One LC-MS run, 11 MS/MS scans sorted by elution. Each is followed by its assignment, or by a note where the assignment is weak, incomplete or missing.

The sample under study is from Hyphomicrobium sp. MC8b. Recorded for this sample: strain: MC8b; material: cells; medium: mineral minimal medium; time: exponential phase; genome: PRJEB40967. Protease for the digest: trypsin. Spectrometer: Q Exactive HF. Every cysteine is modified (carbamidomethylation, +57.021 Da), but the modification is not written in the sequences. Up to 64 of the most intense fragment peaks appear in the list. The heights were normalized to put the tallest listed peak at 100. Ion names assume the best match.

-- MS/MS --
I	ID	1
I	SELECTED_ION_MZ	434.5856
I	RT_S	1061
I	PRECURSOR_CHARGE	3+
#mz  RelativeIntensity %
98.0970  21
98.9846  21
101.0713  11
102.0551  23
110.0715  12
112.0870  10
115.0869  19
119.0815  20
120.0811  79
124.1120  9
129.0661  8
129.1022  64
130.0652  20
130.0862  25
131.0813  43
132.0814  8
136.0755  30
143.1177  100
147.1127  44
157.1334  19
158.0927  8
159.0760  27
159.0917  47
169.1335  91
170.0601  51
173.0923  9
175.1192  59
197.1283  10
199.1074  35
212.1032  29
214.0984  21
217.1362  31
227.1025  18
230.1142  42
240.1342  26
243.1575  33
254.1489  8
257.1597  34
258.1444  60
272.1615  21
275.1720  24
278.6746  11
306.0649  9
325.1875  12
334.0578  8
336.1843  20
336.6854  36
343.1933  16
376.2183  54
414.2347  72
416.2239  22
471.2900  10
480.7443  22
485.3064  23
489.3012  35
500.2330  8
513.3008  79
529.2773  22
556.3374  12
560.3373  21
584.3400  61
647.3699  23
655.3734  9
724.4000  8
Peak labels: 129.1022 -> y1-H2O | 258.1444 -> b3 | 147.1127 -> y1 | 131.0813 -> a2 | 243.1575 -> b5²⁺ | 159.0760 -> b2 | 240.1342 -> b3-H2O | 130.0862 -> y1-NH3 | 485.3064 -> b5 | 101.0713 -> Imm-Q | 278.6746 -> b6²⁺
Candidate sequences:
1) TGVKVAVVDQTGK (confidence 55%)

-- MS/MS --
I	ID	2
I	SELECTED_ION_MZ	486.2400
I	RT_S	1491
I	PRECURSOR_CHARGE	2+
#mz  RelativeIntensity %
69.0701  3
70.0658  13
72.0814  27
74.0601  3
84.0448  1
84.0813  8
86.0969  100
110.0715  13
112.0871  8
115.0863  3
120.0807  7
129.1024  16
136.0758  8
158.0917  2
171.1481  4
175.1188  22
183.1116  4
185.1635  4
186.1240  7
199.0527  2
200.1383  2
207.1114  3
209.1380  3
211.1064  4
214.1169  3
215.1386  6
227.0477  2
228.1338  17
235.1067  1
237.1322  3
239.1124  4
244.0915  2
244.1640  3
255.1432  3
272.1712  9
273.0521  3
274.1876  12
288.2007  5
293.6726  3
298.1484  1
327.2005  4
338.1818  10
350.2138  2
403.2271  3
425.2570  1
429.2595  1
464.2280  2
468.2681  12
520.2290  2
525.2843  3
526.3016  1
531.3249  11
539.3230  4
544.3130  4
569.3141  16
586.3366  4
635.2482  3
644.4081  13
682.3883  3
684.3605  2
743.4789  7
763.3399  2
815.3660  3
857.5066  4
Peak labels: no ion series assigned
Candidate sequences: no reliable match
Seems to contain ions of: INVIKEVR (2+), giving 175.1188 -> y1 | 228.1338 -> b2 | 274.1876 -> y2 | 327.2005 -> b3 | 403.2271 -> y3 | 531.3249 -> y4 | 644.4081 -> y5 | 743.4789 -> y6

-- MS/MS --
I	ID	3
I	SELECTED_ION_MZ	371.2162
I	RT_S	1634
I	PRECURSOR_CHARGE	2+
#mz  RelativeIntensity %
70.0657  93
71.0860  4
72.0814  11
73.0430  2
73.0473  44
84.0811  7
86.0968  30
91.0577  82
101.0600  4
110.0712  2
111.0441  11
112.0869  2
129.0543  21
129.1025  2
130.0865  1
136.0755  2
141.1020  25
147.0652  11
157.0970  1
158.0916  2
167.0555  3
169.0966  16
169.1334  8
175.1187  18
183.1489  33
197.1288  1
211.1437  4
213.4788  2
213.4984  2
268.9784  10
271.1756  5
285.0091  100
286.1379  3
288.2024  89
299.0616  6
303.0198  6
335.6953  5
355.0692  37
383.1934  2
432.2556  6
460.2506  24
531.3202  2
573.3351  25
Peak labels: 70.0657 -> Imm-P | 288.2024 -> y2 | 183.1489 -> int PI-CO | 86.0968 -> Imm-L/I | 141.1020 -> a2 | 573.3351 -> y5 | 460.2506 -> y4 | 175.1187 -> y1 | 169.0966 -> b2 | 271.1756 -> y2-NH3 | 335.6953 -> y6²⁺ | 211.1437 -> int PI | 286.1379 -> int IGD | 158.0916 -> y1-NH3 | 112.0869 -> Imm-R-NH3 | 383.1934 -> int PIGD
Candidate sequences:
1) APIGDLR (confidence 85%)

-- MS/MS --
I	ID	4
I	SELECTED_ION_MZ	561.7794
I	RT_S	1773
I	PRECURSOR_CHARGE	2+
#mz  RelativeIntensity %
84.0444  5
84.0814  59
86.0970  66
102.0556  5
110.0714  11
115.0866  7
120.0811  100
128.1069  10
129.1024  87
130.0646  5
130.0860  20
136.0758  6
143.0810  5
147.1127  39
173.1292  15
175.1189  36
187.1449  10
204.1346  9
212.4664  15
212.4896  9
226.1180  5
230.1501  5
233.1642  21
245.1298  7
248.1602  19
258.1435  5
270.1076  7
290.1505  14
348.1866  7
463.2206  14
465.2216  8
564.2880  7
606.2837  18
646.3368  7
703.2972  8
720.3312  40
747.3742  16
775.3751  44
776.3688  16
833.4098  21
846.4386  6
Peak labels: 120.0811 -> Imm-F | 86.0970 -> Imm-L/I | 720.3312 -> y6 | 175.1189 -> y1 | 833.4098 -> b8 | 606.2837 -> y5 | 290.1505 -> b3 | 703.2972 -> y6-NH3 | 115.0866 -> a2 | 143.0810 -> b2 | 84.0444 -> Imm-Q-NH3
Candidate sequences:
1) AAFLNSTQDR (confidence 85%)

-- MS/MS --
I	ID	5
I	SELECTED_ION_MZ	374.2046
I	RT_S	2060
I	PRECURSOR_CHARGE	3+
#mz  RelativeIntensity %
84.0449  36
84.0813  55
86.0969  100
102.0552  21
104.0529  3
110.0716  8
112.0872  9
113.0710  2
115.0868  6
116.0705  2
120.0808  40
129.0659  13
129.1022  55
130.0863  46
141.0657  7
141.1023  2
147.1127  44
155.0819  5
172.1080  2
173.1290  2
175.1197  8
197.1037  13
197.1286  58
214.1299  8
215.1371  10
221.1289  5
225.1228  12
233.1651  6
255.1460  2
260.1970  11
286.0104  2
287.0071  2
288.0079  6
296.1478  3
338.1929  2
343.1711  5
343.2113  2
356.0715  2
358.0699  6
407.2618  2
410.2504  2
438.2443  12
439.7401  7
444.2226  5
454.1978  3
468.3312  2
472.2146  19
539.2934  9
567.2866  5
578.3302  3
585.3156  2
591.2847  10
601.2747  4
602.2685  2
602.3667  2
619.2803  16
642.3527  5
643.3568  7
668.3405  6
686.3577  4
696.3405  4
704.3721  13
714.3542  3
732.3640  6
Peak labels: 86.0969 -> Imm-L/I | 84.0813 -> Imm-K-NH3 | 129.1022 -> y1-H2O | 130.0863 -> y1-NH3 | 147.1127 -> y1 | 120.0808 -> Imm-F | 84.0449 -> Imm-E-H2O | 102.0552 -> a1 | 472.2146 -> int GREE | 225.1228 -> b2-H2O | 438.2443 -> b4-H2O | 260.1970 -> y2 | 215.1371 -> a2 | 112.0872 -> Imm-R-NH3 | 214.1299 -> int GR | 439.7401 -> y7²⁺ | 567.2866 -> b5-H2O | 343.1711 -> int GRE | 407.2618 -> y3
Candidate sequences:
1) ELGREEFLK (confidence 80%)

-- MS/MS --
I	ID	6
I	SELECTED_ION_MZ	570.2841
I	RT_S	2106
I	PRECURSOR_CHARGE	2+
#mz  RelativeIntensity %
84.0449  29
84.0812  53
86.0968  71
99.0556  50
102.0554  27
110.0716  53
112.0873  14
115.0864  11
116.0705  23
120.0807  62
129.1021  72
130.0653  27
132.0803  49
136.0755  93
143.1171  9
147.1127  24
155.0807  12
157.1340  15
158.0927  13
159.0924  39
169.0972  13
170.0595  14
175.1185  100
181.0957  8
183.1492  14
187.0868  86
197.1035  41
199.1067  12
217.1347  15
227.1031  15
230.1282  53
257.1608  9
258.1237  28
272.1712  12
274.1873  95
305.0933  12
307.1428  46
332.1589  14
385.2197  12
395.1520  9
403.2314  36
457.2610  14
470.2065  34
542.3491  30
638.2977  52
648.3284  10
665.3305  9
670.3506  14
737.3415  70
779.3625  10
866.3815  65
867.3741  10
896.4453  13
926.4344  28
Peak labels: 175.1185 -> y1 | 274.1873 -> y2 | 737.3415 -> b6 | 866.3815 -> b7 | 120.0807 -> Imm-F | 197.1035 -> b2-NH3 | 403.2314 -> y3 | 84.0449 -> Imm-E-H2O | 926.4344 -> y7 | 102.0554 -> Imm-E | 112.0873 -> Imm-R-NH3 | 158.0927 -> y1-NH3 | 385.2197 -> y3-H2O | 779.3625 -> y6 | 257.1608 -> y2-NH3 | 665.3305 -> y5
Candidate sequences:
1) GRFNFDEVR (confidence 95%)

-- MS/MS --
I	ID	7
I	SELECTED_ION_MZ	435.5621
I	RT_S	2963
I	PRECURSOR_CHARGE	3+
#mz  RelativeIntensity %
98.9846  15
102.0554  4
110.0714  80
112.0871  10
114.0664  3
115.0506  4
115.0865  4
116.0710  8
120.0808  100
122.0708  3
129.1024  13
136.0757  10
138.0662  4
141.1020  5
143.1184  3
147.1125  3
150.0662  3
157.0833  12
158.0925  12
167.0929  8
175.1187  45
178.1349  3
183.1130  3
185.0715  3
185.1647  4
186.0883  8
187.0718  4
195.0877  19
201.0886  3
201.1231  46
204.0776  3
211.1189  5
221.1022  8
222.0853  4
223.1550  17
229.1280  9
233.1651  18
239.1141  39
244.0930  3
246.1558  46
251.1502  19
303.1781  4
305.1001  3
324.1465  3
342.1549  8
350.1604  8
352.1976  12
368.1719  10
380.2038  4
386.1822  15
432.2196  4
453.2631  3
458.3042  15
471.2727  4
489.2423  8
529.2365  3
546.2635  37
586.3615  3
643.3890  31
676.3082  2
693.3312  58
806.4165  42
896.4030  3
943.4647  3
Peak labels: 120.0808 -> Imm-F | 110.0714 -> Imm-H | 693.3312 -> y7 | 246.1558 -> y2 | 175.1187 -> y1 | 806.4165 -> y8 | 239.1141 -> int TH | 546.2635 -> y6 | 251.1502 -> int HL | 233.1651 -> a2 | 223.1550 -> int HL-CO | 386.1822 -> int FTH | 158.0925 -> y1-NH3 | 352.1976 -> int THL | 112.0871 -> Imm-R-NH3 | 368.1719 -> int FTH-H2O | 229.1280 -> y2-NH3 | 489.2423 -> y5 | 221.1022 -> int TH-H2O | 211.1189 -> int TH-CO | 102.0554 -> Imm-E | 187.0718 -> int GE | 115.0506 -> int GG | 432.2196 -> y4 | 244.0930 -> int GGE | 529.2365 -> y6-NH3 | 943.4647 -> y9 | 201.0886 -> int EA | 676.3082 -> y7-NH3
Candidate sequences:
1) LFTHLFGGGEAR (confidence 98%)

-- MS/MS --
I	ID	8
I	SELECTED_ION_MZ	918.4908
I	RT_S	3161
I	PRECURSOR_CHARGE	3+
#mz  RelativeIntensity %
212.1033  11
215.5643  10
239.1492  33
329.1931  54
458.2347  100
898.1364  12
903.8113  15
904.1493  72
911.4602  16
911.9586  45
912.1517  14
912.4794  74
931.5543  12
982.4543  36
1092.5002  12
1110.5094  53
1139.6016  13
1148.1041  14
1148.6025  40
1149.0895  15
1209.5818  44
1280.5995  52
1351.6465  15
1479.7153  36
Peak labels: no ion series assigned
Candidate sequences: no reliable match

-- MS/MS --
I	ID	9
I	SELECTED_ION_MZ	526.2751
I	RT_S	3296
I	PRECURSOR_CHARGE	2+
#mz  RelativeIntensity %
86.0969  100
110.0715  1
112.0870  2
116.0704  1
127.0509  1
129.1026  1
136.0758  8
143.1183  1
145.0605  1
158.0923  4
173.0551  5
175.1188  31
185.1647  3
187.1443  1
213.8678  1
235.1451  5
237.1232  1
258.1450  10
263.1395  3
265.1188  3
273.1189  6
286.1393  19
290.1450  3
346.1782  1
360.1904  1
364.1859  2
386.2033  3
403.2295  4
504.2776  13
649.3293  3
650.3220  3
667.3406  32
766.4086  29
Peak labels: 86.0969 -> Imm-L/I | 175.1188 -> y1 | 286.1393 -> int AVD | 258.1450 -> b3 | 136.0758 -> Imm-Y | 273.1189 -> y2-NH3 | 158.0923 -> y1-NH3 | 403.2295 -> y3 | 386.2033 -> y3-NH3 | 290.1450 -> y2 | 112.0870 -> Imm-R-NH3
Candidate sequences:
1) SAVDYLLDR (confidence 50%)

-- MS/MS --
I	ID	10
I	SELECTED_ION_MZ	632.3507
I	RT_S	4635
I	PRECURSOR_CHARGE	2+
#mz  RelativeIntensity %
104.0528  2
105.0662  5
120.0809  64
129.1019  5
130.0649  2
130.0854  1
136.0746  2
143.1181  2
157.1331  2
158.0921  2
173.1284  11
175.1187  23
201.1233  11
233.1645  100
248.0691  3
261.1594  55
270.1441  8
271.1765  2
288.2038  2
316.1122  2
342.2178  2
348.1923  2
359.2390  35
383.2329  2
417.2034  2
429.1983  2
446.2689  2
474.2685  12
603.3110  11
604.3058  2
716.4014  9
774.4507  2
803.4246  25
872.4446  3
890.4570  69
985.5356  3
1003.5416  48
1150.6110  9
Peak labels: 233.1645 -> a2 | 890.4570 -> y8 | 120.0809 -> Imm-F | 261.1594 -> b2 | 1003.5416 -> y9 | 359.2390 -> y3 | 803.4246 -> y7 | 175.1187 -> y1 | 474.2685 -> y4 | 201.1233 -> int IS | 603.3110 -> y5 | 173.1284 -> int IS-CO | 1150.6110 -> y10 | 872.4446 -> y8-H2O | 985.5356 -> y9-H2O | 348.1923 -> int FIS | 271.1765 -> y2-NH3 | 316.1122 -> int EDA | 158.0921 -> y1-NH3 | 288.2038 -> y2 | 429.1983 -> int IEDA
Candidate sequences:
1) IFISSIEDAIR (confidence 95%)

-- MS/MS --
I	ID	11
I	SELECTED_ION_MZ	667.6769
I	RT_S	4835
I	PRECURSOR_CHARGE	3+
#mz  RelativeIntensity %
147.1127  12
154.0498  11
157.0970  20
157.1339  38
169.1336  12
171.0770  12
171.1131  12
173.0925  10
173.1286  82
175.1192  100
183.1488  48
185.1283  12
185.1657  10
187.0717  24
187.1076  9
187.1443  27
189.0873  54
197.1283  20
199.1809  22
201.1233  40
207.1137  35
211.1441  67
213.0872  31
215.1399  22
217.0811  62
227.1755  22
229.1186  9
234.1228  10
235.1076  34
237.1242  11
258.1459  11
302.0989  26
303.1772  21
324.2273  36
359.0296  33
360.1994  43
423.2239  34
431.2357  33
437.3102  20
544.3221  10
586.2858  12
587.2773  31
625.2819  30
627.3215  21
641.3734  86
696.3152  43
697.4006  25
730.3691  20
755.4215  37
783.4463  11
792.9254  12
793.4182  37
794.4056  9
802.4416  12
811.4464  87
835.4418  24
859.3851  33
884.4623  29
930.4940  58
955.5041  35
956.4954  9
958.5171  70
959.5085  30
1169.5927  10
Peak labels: 811.4464 -> b7 | 958.5171 -> b8 | 696.3152 -> y6 | 157.1339 -> a2 | 423.2239 -> y3 | 859.3851 -> y7 | 587.2773 -> y10-NH3²⁺ | 625.2819 -> y5 | 697.4006 -> b6 | 185.1283 -> b2 | 147.1127 -> y1 | 258.1459 -> y2-H2O | 783.4463 -> a7 | 956.4954 -> y16-H2O²⁺ | 794.4056 -> b7-NH3
Candidate sequences:
1) ALDRLQNFIAYASDFEK (confidence 95%)